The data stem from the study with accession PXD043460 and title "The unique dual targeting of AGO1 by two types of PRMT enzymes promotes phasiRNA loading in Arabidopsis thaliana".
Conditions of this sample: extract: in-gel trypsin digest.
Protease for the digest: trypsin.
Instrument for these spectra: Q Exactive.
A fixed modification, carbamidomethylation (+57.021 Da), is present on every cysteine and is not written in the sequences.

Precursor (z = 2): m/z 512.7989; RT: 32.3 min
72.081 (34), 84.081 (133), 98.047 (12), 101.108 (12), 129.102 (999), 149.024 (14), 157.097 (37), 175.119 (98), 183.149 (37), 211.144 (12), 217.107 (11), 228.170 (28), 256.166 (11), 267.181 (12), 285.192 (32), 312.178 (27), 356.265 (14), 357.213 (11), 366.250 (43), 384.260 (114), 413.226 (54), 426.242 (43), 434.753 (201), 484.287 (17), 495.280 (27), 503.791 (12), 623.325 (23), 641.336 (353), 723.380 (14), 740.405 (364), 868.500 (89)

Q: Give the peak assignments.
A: 72.081 -> Imm-V; 84.081 -> Imm-K-NH3; 101.108 -> Imm-K; 129.102 -> a(2); 157.097 -> b(2); 175.119 -> y(1); 228.170 -> internal-VK; 267.181 -> b(3)-H2O; 285.192 -> b(3); 312.178 -> y(2); 356.265 -> a(4); 357.213 -> b(7)^2; 366.250 -> b(4)-H2O; 384.260 -> b(4); 413.226 -> y(3); 426.242 -> y(7)-NH3^2; 434.753 -> y(7)^2; 484.287 -> y(8)^2; 503.791 -> parent-H2O^2; 623.325 -> y(5)-H2O; 641.336 -> y(5); 723.380 -> y(6)-NH3; 740.405 -> y(6); 868.500 -> y(7)

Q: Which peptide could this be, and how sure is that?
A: GVKVEVTHR
Certainty: confident, 99%
Other contenders: none close

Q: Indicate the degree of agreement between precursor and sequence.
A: Expected m/z 512.7985; deviation +0.7 ppm.